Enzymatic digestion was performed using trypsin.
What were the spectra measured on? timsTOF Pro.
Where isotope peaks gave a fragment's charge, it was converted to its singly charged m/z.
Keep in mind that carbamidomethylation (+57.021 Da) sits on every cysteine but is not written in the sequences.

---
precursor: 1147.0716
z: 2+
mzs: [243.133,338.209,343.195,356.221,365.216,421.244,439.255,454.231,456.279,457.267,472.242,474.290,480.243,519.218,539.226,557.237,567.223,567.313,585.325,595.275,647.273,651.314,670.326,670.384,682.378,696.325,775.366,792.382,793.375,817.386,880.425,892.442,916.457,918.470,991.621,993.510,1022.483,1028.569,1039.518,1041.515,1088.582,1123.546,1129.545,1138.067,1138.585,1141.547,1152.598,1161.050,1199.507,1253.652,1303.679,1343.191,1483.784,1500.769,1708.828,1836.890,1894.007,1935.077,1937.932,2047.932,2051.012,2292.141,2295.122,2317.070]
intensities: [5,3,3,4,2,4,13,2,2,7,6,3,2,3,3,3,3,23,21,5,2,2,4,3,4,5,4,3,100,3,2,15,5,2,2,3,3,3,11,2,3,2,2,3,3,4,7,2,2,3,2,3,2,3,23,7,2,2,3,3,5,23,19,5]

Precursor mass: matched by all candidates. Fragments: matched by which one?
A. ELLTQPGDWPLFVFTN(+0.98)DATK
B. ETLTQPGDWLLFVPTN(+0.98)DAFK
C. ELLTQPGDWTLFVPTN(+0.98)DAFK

Option: C; peptide: ELLTQPGDWTLFVPTN(+0.98)DAFK. In terms of matched b and y ions, the counts are 10 for A, 10 for B and 20 for C.

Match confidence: high
Annotated peaks:
b2	243.13
b3-H2O	338.21
b3	356.22
y3	365.22
b4-H2O	439.26
internal-LLTQ	456.28
b4	457.27
y4	480.24
internal-PGDWT	557.24
b5-H2O	567.31
b5	585.33
y5	595.28
internal-PTN(+0.98)DAF	647.27
internal-PGDWTL	670.33
b6	682.38
y6	696.33
y7-H2O	775.37
y7	793.38
y8	892.44
b9-H2O	1022.48
y9	1039.52
b10-H2O	1123.55
p-H2O++	1138.07
b10	1141.55
y10	1152.60
y11	1253.65
b13	1500.77
y15	1708.83
y16	1836.89
y17	1937.93
y18	2051.01